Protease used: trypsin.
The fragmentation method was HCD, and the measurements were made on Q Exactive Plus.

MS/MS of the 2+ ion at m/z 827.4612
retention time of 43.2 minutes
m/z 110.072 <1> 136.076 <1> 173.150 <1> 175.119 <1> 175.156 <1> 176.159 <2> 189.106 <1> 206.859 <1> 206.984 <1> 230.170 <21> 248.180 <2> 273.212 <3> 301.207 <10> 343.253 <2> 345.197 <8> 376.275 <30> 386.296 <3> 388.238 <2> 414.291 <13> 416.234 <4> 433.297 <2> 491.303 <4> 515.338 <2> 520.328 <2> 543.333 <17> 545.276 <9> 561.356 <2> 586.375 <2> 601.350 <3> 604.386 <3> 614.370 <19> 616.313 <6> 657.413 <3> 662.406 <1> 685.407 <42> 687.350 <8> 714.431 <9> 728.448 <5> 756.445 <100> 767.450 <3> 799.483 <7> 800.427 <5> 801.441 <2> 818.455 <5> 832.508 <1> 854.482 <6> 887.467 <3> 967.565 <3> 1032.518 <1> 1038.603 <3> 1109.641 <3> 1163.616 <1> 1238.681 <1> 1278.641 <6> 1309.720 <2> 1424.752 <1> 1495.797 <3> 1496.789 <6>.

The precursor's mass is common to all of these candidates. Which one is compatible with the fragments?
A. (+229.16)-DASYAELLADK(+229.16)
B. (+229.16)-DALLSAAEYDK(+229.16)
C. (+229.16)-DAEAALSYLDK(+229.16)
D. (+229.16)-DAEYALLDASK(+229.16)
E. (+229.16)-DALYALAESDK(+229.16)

(+229.16)-DAEAALSYLDK(+229.16), listed as C. Matching b and y ions: 8 for A, 8 for B, 19 for C, 8 for D and 8 for E.

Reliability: near certain
Annotation:
| m/z | ion |
|---|---|
| 136.076 | imm Y |
| 230.170 | cleaved tag |
| 345.197 | b1 |
| 376.275 | y1 |
| 388.238 | a2 |
| 416.234 | b2 |
| 491.303 | y2 |
| 545.276 | b3 |
| 586.375 | y3-H2O |
| 604.386 | y3 |
| 616.313 | b4 |
| 687.350 | b5 |
| 767.450 | y4 |
| 800.427 | b6 |
| 818.455 | prec-H2O^2 |
| 854.482 | y5 |
| 887.467 | b7 |
| 967.565 | y6 |
| 1032.518 | b8-H2O |
| 1038.603 | y7 |
| 1109.641 | y8 |
| 1163.616 | b9 |
| 1238.681 | y9 |
| 1278.641 | b10 |
| 1309.720 | y10 |